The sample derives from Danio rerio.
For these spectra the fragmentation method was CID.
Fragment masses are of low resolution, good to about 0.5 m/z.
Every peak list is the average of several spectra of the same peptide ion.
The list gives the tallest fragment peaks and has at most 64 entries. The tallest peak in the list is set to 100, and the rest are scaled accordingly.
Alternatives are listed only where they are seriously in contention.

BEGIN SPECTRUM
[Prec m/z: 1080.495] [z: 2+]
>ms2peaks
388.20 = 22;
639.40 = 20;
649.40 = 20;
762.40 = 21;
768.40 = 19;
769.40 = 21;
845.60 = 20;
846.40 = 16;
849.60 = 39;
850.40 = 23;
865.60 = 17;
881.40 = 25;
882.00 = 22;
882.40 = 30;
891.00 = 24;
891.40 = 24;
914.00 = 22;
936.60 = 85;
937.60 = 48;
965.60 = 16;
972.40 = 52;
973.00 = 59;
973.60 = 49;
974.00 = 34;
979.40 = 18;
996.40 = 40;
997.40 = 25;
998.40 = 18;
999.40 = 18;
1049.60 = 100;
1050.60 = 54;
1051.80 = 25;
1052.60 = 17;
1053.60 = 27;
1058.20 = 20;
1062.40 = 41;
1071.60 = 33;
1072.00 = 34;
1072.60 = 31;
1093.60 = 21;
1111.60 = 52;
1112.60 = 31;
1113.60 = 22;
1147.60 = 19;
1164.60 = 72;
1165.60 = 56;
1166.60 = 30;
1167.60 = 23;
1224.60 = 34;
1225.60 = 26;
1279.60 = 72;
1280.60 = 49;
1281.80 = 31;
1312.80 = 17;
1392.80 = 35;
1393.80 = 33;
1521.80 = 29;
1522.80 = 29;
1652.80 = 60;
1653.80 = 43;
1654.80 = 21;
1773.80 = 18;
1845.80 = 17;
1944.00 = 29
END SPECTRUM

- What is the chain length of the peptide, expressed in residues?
  19 residues long.

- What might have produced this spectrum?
  SEYKMEIDDLSSNMEAVAK (confidence 99%)

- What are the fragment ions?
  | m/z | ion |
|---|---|
| 388.20 | y4 |
| 762.40 | y7 |
| 849.60 | y8 |
| 936.60 | y9 |
| 1049.60 | y10 |
| 1164.60 | y11 |
| 1279.60 | y12 |
| 1392.80 | y13 |
| 1521.80 | y14 |
| 1652.80 | y15 |
| 891.00 | y16 2+ |
| 1944.00 | y17 |
| 639.40 | b5 |
| 768.40 | b6 |
| 881.40 | b7 |
| 996.40 | b8 |
| 1111.60 | b9 |
| 1224.60 | b10 |
| 1147.60 | y11-NH3 |
| 882.00 | y16-H2O 2+ |
| 979.40 | b8-NH3 |
| 1093.60 | b9-H2O |
| 972.40 | y17 2+ or b17 2+ |
| 1071.60 | precursor-H2O 2+ |
| 850.40 | y8 isotope |
| 937.60 | y9 isotope |
| 997.40 | b8 isotope |
| 1050.60 | y10 isotope |
| 1112.60 | b9 isotope |
| 1165.60 | y11 isotope |
| 1225.60 | b10 isotope |
| 1280.60 | y12 isotope |
| 1393.80 | y13 isotope |
| 1522.80 | y14 isotope |
| 1653.80 | y15 isotope |

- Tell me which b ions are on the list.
  b5, b6, b7, b8, b9 and b10.